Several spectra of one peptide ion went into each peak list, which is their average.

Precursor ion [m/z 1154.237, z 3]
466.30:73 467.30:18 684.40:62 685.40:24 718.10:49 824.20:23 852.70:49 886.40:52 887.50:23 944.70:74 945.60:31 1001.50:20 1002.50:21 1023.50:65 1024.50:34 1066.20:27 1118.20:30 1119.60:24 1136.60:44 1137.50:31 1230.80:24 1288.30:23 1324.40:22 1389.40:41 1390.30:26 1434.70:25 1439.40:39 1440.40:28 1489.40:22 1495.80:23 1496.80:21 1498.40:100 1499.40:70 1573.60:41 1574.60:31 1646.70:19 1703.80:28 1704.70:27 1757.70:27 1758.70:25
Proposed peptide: KGATLIC[Carbamidomethyl]AWAEEGADALGPDGQLLHSDAFPPPR
Posterior probability: 0.90
Formula: C153H234N42O48S
Calculated mass: 3459.6881 Da
Share of listed intensity explained: 84%
Bonds covered: 14 of 32
Protein's organism: Rattus norvegicus
Residues the ladder does not order: K1-L5, C7-W9, A10-E12, G13-A14, A16-L17, P19-D20, G21-L23, S26-D27, A28-F29, P30-R33
Annotation:
m/z 466.30: y4
m/z 467.30: y4 13C
m/z 684.40: y6
m/z 685.40: y6 13C
m/z 718.10: y13^2
m/z 824.20: y15^2
m/z 852.70: y16^2
m/z 886.40: y8
m/z 887.50: y8 13C
m/z 944.70: y18^2
m/z 1001.50: b9
m/z 1002.50: y19^2
m/z 1023.50: y9
m/z 1024.50: y9 13C
m/z 1066.20: y21^2
m/z 1119.60: y10-NH3
m/z 1136.60: y10
m/z 1137.50: y10 13C
m/z 1230.80: y24^2
m/z 1288.30: b25^2
m/z 1389.40: b27^2
m/z 1434.70: y13
m/z 1439.40: y27^2
m/z 1489.40: b29-H2O^2
m/z 1495.80: y28^2
m/z 1498.40: b29^2
m/z 1573.60: b15
m/z 1574.60: b15 13C
m/z 1646.70: y15
m/z 1703.80: y16
m/z 1704.70: y16 13C
m/z 1757.70: b17
m/z 1758.70: b17 13C

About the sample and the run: Taxonomy: Rattus norvegicus. Ion dissociation was performed by CID. Expect fragment mass errors of up to 0.5 m/z.